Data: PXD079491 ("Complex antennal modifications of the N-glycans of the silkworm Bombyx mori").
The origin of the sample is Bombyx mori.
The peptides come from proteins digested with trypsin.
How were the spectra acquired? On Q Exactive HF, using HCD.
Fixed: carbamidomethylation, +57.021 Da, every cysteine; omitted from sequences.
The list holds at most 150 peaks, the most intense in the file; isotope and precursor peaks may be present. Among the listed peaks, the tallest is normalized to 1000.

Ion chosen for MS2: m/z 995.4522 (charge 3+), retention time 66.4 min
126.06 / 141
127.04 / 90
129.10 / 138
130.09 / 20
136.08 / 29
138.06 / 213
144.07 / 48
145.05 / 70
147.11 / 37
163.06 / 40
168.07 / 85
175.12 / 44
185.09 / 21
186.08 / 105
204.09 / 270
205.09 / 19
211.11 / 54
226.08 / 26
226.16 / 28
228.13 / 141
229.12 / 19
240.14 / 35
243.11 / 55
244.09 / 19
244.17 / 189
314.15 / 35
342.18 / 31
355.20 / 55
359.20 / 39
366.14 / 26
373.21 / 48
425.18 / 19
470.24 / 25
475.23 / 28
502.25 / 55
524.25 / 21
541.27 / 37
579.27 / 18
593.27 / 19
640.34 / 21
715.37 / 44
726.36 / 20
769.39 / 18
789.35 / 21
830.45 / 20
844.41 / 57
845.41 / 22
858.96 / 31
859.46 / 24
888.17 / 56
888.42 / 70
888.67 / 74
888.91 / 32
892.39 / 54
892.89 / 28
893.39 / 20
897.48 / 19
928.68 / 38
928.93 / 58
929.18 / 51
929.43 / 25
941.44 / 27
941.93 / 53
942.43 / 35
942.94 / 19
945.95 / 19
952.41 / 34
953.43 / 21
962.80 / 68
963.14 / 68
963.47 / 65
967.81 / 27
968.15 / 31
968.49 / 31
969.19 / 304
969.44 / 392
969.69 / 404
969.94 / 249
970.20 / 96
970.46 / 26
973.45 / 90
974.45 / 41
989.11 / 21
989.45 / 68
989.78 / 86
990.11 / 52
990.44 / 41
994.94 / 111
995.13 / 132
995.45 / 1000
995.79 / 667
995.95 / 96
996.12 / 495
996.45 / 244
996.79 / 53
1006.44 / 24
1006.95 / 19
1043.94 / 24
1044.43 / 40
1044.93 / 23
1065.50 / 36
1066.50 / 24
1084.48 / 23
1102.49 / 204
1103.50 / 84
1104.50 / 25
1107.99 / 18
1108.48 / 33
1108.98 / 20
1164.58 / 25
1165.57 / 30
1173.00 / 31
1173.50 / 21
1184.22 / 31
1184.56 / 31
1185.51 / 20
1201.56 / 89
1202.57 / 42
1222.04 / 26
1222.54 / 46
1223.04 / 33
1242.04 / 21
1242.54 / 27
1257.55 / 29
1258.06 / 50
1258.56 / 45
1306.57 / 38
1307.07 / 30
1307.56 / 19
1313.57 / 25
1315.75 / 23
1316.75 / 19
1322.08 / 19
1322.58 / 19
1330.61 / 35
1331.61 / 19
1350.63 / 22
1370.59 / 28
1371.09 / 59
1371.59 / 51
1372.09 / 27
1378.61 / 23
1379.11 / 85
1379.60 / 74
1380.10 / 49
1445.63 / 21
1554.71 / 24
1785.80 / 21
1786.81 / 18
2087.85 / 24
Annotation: 147.11 y1, 244.17 y2, 373.21 y3, 502.25 y4, 715.37 y6, 844.41 y7, 973.45 y8, 1102.49 y9, 1201.56 y10, 1330.61 y11, 1445.63 y12, 2087.85 y18, 1044.43 y18++, 1108.48 y19++, 1173.00 y20++, 1222.54 y21++, 1258.06 y22++, 1322.08 y23++, 1379.11 y24++, 228.13 b2, 342.18 b3, 470.24 b4, 541.27 b5, 640.34 b6, 769.39 b7, 897.48 b8, 892.39 b16++, 941.93 b17++, 1006.44 b18++, 1242.04 b22++, 1306.57 b23++, 1371.09 b24++, 129.10 y1-H2O, 130.09 y1-NH3, 226.16 y2-H2O, 355.20 y3-H2O, 1084.48 y9-H2O, 1313.57 y11-NH3, 1370.59 y24-NH3++, 211.11 b2-NH3, 524.25 b5-NH3, 989.45 precursor-H2O+++, 995.45 precursor+++, 314.15 int NQA, 845.41 y7 isotope, 892.89 b16++ isotope, 893.39 b16++ 2nd isotope, 942.43 b17++ isotope, 942.94 b17++ 2nd isotope, 974.45 y8 isotope, 989.78 precursor-H2O+++ isotope, 990.11 precursor-H2O+++ 2nd isotope, 990.44 precursor-H2O+++ 3rd isotope, 995.79 precursor+++ isotope, 996.12 precursor+++ 2nd isotope, 996.45 precursor+++ 3rd isotope, 1006.95 b18++ isotope, 1044.93 y18++ isotope, 1103.50 y9 isotope, 1104.50 y9 2nd isotope, 1108.98 y19++ isotope, 1173.50 y20++ isotope, 1202.57 y10 isotope, 1223.04 y21++ isotope, 1242.54 b22++ isotope, 1258.56 y22++ isotope, 1307.07 b23++ isotope, 1307.56 b23++ 2nd isotope, 1322.58 y23++ isotope, 1331.61 y11 isotope, 1371.59 b24++ isotope, 1372.09 b24++ 2nd isotope, 1379.60 y24++ isotope, 1380.10 y24++ 2nd isotope
Possible sequences:
1. VQNQAVEKPAEN[Deamidated]DDDEVEEENVEEPK | 95%
PTMs: deamidation on N12; Chemical formula: C122H190N32O55; Calculated monoisotopic mass: 2983.3054 Da; Share of listed intensity explained: 54%; Backbone bonds with an ion: 18 of 25; From protein: DNA-(apurinic or apyrimidinic site) endonuclease (101739740, A0A8R1WKP2); Residues: 206-231; Taxon: Bombyx mori